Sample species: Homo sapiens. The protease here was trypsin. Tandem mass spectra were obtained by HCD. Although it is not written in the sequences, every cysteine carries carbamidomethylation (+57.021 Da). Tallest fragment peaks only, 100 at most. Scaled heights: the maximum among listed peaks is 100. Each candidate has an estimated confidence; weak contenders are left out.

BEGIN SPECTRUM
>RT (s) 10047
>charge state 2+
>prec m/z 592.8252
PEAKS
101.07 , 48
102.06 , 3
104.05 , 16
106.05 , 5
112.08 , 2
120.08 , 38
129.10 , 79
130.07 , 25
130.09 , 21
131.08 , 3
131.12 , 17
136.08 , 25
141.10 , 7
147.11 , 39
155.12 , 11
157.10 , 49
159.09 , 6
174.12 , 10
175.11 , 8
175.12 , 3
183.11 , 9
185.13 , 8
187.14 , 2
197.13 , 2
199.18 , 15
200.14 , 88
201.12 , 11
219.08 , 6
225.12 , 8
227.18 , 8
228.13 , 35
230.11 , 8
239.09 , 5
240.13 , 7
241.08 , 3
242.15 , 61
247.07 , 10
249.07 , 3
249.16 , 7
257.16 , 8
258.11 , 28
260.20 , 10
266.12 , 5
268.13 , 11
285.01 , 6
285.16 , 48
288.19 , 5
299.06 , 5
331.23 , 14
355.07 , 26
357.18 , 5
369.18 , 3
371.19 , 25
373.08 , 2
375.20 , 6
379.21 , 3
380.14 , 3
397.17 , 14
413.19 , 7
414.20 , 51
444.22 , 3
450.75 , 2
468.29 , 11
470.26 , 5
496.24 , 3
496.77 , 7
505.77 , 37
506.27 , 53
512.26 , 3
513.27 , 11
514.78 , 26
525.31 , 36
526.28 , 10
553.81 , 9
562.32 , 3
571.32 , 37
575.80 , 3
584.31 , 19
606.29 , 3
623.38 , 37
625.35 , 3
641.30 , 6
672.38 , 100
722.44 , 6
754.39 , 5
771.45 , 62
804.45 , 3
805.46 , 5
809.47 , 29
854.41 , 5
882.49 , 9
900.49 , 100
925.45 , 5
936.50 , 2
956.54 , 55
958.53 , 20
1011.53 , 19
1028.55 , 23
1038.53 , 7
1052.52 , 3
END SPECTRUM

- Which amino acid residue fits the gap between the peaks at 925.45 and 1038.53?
  The interval measures 113.08 and matches leucine or isoleucine (L/I), residue mass 113.08.

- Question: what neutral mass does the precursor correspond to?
  1183.636 Da, which is the difference m/z − 1.00728 multiplied by 2.

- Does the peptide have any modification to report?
  Yes, this peptide carries carbamylation on the N-terminus.

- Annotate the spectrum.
  - 147.11: y1+ +K
- 260.20: y2+ +I
- 331.23: y3+ +A
- 468.29: y4+ +H
- 525.31: y5+ +G
- 672.38: y6+ +F
- 771.45: y7+ +V
- 900.49: y8+ +E
- 450.75: y8++
- 1028.55: y9+ +Q
- 514.78: y9++
- 157.10: b1+ +[Carbamyl]-L
- 285.16: b2+ +Q
- 414.20: b3+ +E
- 513.27: b4+ +V
- 854.41: b7+ +FGH
- 925.45: b8+ +A
- 1038.53: b9+ +I
- 130.09: y1-NH3+
- 882.49: y8-H2O+
- 1011.53: y9-NH3+
- 505.77: y9-H2O++
- 506.27: y9-NH3++
- 268.13: b2-NH3+
- 397.17: b3-NH3+
- 496.24: b4-NH3+
- 129.10: a1+
- 257.16: a2+
- 584.31: precursor-NH3++
- 185.13: int(AI)
- 230.11: int(QE-CO)
- 258.11: int(QE)
- 266.12: int(GHA)
- 357.18: int(QEV)
- 379.21: int(GHAI)
- 413.19: int(FGHA)
- 101.07: imm Q
- 102.06: imm E
- 120.08: imm F

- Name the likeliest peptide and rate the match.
  [Carbamyl]-LQEVFGHAIK
Match confidence: very high

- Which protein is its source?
  Arginine--tRNA ligase, cytoplasmic (RARS1, P54136), residues 80 to 89.